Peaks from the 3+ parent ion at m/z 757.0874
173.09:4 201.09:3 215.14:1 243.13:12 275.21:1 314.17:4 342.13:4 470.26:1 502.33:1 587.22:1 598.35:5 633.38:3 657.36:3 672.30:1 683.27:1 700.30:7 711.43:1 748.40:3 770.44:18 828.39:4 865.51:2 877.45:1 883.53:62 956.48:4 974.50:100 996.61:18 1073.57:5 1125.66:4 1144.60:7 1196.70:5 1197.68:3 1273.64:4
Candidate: TALKGADLLIEAVPEDMNLKK 99%
Modifications: none | Monoisotopic mass: 2268.2399 Da | Precursor error: +0.2 ppm | Share of listed intensity explained: 94% | Bonds covered: 13 of 20 | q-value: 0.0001 | Protein match: Hydroxyacyl-CoA dehydrogenase (NVIE_010920, A0A060HP25) | Measured neutral mass: 2268.240 Da
Marked peaks:
m/z 173.09: b2+
m/z 201.09: internal-EA
m/z 215.14: internal-IE-CO
m/z 243.13: internal-IE
m/z 275.21: y2+
m/z 314.17: internal-IEA
m/z 342.13: internal-PED
m/z 502.33: y4+
m/z 587.22: internal-PEDMN
m/z 633.38: y5+
m/z 657.36: b7+
m/z 700.30: internal-PEDMNL
m/z 748.40: y6+
m/z 770.44: b8+
m/z 865.51: b9-H2O+
m/z 877.45: y7+
m/z 883.53: b9+
m/z 956.48: y8-H2O+
m/z 974.50: y8+
m/z 996.61: b10+
m/z 1073.57: y9+
m/z 1125.66: b11+
m/z 1144.60: y10+
m/z 1196.70: b12+
m/z 1273.64: y11+

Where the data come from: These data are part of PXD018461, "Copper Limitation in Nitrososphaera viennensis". The origin of the sample is Nitrososphaera viennensis EN76. The sample: strain: EN76; material: cells; treatment: copper limitation (TETA chelator); time: 13 days; extract: TRIzol protein extract. The proteins underwent trypsin digestion. Instrument of acquisition: Q Exactive Plus. Note that fragments of known charge are reported as if singly charged.